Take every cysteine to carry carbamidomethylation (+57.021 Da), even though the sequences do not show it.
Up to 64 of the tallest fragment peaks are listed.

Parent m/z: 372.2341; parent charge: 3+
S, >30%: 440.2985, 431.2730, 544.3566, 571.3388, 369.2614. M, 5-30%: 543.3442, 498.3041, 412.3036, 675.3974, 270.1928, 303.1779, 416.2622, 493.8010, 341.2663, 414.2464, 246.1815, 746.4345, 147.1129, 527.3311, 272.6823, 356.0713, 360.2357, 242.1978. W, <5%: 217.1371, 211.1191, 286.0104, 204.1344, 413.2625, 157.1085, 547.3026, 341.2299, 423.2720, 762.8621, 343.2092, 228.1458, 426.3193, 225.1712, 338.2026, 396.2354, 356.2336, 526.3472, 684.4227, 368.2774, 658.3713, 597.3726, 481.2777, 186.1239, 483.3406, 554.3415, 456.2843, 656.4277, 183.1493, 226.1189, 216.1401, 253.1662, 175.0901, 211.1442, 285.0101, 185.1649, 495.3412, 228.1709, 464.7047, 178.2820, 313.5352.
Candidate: RIVAMIARGK
How sure: 99%
Mods: none
Calculated monoisotopic mass: 1113.6805 Da
Error: +0.0 ppm
Intensity explained: 79%
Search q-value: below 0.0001
Neutral mass: 1113.680 Da
Peak assignments:
ion	m/z
y1+ +K	147.1129
y2+ +G	204.1344
y3+ +R	360.2357
y4+ +A	431.2730
y4++	216.1401
y5+ +I	544.3566
y5++	272.6823
y6+ +M	675.3974
y6++	338.2026
y7+ +A	746.4345
b2+ +RI	270.1928
b3+ +V	369.2614
b4+ +A	440.2985
b5+ +M	571.3388
b6+ +I	684.4227
b8++ +AR	456.2843
y2-H2O+	186.1239
y3-NH3+	343.2092
y4-H2O+	413.2625
y4-NH3+	414.2464
y5-NH3+	527.3311
y6-NH3+	658.3713
b2-NH3+	253.1662
b4-NH3+	423.2720
a2+	242.1978
a3+	341.2663
a4+	412.3036
a5+	543.3442
a6+	656.4277
internal AR	228.1458
internal IAR	341.2299

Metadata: The study covers Homo sapiens and Mus musculus. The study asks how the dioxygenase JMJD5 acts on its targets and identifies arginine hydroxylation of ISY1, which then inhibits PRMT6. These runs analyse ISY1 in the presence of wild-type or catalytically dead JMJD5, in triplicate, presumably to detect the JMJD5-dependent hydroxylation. Sample conditions: genotype: JMJD5 catalytically dead mutant. The proteins underwent trypsin digestion. Instrument: Orbitrap Fusion Lumos (fragmentation by HCD).